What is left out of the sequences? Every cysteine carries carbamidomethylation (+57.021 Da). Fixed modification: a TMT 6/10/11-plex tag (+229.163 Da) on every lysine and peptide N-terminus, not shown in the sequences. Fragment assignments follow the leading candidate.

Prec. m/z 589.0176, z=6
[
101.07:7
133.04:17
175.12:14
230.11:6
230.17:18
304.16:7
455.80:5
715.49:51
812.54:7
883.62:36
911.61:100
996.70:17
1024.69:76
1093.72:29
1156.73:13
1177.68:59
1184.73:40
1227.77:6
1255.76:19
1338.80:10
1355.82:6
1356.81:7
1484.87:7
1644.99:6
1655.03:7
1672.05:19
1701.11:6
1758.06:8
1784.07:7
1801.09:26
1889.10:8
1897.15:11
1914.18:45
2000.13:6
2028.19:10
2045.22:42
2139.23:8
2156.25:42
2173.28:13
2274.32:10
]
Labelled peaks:
175.12 → y1
1672.05 → y10
1801.09 → y11
1914.18 → y12
2045.22 → y13
2173.28 → y14
2274.32 → y15
715.49 → b3
812.54 → b4
911.61 → b5
1024.69 → b6
1184.73 → b7
1255.76 → b8
1356.81 → b9
1484.87 → b10
1655.03 → y10-NH3
1784.07 → y11-NH3
1897.15 → y12-NH3
2028.19 → y13-NH3
2156.25 → y14-NH3
1338.80 → b9-H2O
883.62 → a5
996.70 → a6
1156.73 → a7
1227.77 → a8
230.11 → int. TQ
101.07 → imm. Q
133.04 → imm. C(cam)
230.17 → whole tag
Best match: AGKPVICATQMLESMIKKPRPTR - 99%
Mods: only the fixed ones
Elemental formula: C144[13C]16H278N38[15N]4O39S3
Error: -0.6 ppm
Intensity explained: 82%
Protein's organism: Homo sapiens
Observed mass: 3528.062 Da

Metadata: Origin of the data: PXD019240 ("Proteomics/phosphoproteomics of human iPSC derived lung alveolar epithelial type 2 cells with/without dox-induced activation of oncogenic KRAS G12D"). The sample was sourced from Homo sapiens. Sample conditions: strain: iPSC line with NKX2-1 GFP and SFTPC tdTomato reporters; material: iPSC-derived alveolar epithelial type 2 cells; genotype: doxycycline-inducible KRAS G12D in AAVS1; extract: whole proteome; tmt mix: doxycycline vs vehicle. Protease: trypsin. Instrument for these spectra: Q Exactive HF-X. Charge deconvolution was applied to those fragments whose charge was readable.